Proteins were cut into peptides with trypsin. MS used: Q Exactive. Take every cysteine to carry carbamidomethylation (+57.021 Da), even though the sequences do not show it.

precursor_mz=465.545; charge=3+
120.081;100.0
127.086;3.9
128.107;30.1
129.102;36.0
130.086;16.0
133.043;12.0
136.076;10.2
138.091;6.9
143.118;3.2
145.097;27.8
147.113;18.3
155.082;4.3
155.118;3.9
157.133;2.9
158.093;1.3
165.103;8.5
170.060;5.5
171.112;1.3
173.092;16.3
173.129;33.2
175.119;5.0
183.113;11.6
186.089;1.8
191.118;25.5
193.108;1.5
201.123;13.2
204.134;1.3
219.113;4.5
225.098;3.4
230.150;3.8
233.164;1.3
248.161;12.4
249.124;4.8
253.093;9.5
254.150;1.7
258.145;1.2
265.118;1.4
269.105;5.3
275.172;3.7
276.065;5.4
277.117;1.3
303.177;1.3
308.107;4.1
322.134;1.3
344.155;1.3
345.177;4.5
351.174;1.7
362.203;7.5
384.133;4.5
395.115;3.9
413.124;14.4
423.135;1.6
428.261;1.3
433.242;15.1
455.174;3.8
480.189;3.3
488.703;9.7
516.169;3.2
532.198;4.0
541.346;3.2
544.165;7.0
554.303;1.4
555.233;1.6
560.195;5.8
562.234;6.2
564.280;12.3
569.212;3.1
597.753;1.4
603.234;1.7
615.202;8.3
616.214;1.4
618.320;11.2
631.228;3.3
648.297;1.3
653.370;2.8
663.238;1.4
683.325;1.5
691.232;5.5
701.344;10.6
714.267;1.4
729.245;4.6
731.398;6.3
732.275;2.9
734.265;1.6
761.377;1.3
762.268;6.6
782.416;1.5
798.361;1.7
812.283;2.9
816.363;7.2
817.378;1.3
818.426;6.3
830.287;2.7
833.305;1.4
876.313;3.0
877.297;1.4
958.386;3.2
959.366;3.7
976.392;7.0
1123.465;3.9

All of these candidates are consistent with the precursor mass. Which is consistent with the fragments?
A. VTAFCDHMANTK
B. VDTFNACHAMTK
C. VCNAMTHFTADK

VTAFCDHMANTK, option A. b and y ions that find a matching peak: 14 for A, 3 for B and 1 for C.

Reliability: 99%
Fragment matches: 120.081 = immonium F, 129.102 = y1-18, 130.086 = y1-17, 133.043 = immonium C(cam), 147.113 = y1, 158.093 = int AN-28, 173.092 = y3-17^2, 173.129 = a2, 183.113 = b2-18, 186.089 = int AN, 191.118 = int AF-28, 201.123 = b2, 219.113 = int AF, 225.098 = int DH-28, 230.150 = y2-18, 248.161 = y2, 253.093 = int DH, 254.150 = b3-18, 269.105 = int HM, 276.065 = int CD, 308.107 = int FC, 345.177 = y3-17, 351.174 = y6^2, 362.203 = y3, 384.133 = int DHM, 413.124 = int CDH, 423.135 = int FCD, 433.242 = y4, 455.174 = int DHMA, 480.189 = y8-17^2, 488.703 = y8^2, 544.165 = int CDHM, 560.195 = int FCDH, 562.234 = y9^2, 564.280 = y5, 597.753 = y10^2, 683.325 = y6-18, 701.344 = y6, 798.361 = y7-18, 816.363 = y7, 958.386 = y8-18, 959.366 = y8-17, 976.392 = y8, 1123.465 = y9